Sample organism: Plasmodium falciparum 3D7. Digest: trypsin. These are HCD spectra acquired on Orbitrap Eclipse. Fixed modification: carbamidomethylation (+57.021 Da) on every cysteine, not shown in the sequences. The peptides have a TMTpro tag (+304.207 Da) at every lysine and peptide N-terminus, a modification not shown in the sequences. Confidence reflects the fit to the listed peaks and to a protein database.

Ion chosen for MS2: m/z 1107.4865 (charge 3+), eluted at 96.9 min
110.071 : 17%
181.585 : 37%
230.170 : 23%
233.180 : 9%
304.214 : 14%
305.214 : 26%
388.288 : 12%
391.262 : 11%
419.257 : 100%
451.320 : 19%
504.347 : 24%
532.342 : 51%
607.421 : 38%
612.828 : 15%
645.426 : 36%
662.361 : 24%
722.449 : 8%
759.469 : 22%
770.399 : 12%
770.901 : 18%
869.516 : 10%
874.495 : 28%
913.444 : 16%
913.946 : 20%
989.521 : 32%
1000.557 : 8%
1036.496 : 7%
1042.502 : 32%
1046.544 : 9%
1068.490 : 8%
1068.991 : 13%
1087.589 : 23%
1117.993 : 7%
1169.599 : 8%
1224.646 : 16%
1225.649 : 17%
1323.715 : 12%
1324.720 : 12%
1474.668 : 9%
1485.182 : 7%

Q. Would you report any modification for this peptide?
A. Yes, the peptide has phosphorylation on S8 and phosphorylation on S9.

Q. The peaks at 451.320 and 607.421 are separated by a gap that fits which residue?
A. A difference of 156.101 is observed; it matches arginine (R), residue mass 156.101.

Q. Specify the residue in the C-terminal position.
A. K = lysine.

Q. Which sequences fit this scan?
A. NILNDDGS(ph)S(ph)DGNDTDVHSMFDRK, 99%

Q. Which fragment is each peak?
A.
ion	m/z
y(1)	451.320
y(2)	607.421
y(2)++	304.214
y(3)	722.449
y(4)	869.516
y(5)	1000.557
y(6)	1087.589
y(7)	1224.646
y(7)++	612.828
y(8)	1323.715
y(8)++	662.361
y(10)++	770.399
y(13)++	913.444
b(1)	419.257
b(2)	532.342
b(3)	645.426
b(4)	759.469
b(5)	874.495
b(6)	989.521
b(7)	1046.544
a(1)	391.262
a(2)	504.347
Imm-H	110.071
cleaved tag	305.214
y(10)++ isotope	770.901
y(13)++ isotope	913.946
y(7) isotope	1225.649
y(8) isotope	1324.720

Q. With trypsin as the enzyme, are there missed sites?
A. 1 in total, after R22.

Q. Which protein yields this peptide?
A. cAMP-dependent protein kinase regulatory subunit (PF3D7_1223100, Q7KQK0), residues 106 to 128.

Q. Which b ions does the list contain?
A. b1, b2, b3, b4, b5, b6 and b7.